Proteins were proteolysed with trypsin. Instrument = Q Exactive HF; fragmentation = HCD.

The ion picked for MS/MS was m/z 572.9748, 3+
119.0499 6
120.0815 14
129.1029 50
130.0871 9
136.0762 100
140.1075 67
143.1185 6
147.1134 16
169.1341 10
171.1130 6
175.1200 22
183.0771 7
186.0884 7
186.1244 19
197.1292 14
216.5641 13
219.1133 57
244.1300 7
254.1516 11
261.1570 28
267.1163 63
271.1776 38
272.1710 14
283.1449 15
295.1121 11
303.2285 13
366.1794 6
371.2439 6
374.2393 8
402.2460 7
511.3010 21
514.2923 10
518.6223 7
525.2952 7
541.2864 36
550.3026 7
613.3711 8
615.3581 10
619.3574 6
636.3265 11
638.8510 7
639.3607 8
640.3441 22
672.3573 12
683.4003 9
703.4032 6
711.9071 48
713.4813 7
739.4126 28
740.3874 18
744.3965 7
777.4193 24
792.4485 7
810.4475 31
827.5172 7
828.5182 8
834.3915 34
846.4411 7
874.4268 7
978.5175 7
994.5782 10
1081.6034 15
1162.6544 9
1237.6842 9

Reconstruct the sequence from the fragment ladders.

For the precursor at m/z 572.9748 in charge state 3+, the neutral mass is 1715.903 Da.

With water plus a proton (19.018) as the starting point, the y ladder from the C-terminus reads:
y1 147.1134: +128.0956 = K
y2 261.1570: +114.0436 = N
y3 374.2393: +113.0823 = L/I
y4 511.3010: +137.0617 = H
y5 640.3441: +129.0431 = E
y6 739.4126: +99.0685 = V
y7 810.4475: +71.0349 = A
y ion 994.5782: +184.1307 = perhaps A + L/I (order unknown)
y ion 1081.6034: +87.0252 = S
y ion 1237.6842: +156.0808 = perhaps G + V (order unknown)
What is left from the last y ion to MH+: 479.23 = a stretch that the mass alone does not identify

b series, N-terminal residue first, counted from a proton (1.007):
b2 295.1121: +294.1048 = perhaps F + M(+15.99), or M + Y (order unknown)
b ion 636.3265: +341.2144 = a stretch that the mass alone does not identify
b ion 978.5175: +342.1910 = perhaps R + W (order unknown)

Between the cleavages of b 295.1121 and y 1237.6842, by the precursor mass: 185.12 = perhaps G + K (order unknown)

Partial sequence: <294.1048><185.12><156.0808>S<184.1307>AVEHLNK. L = Leu or Ile.

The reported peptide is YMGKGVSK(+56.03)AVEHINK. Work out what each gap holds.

294.1048 = YM (calculated 294.104)
185.12 = GK (calculated 185.116)
156.0808 = GV (calculated 156.090)
184.1307 = K(+56.03) (calculated 184.121)
The peptide's calculated mass is 1715.903 Da.

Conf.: probable
Peak identities: 147.1134 y1 +K, 261.1570 y2 +N, 374.2393 y3 +I, 511.3010 y4 +H, 640.3441 y5 +E, 739.4126 y6 +V, 810.4475 y7 +A, 994.5782 y8 +K(+56.03), 1081.6034 y9 +S, 1237.6842 y11 +GV, 619.3574 y11^2, 683.4003 y12^2 +K, 711.9071 y13^2 +G, 777.4193 y14^2 +M, 518.6223 y14^3, 295.1121 b2 +YM, 636.3265 b6, 978.5175 b9 +SK(+56.03)A, 129.1029 y1-18, 130.0871 y1-17, 244.1300 y2-17, 792.4485 y7-18, 1162.6544 y10-18, 703.4032 y13-17^2, 267.1163 a2, 143.1185 internal AV-28, 171.1130 internal AV, 186.1244 internal GK, 366.1794 internal VEH, 136.0762 imm(Y)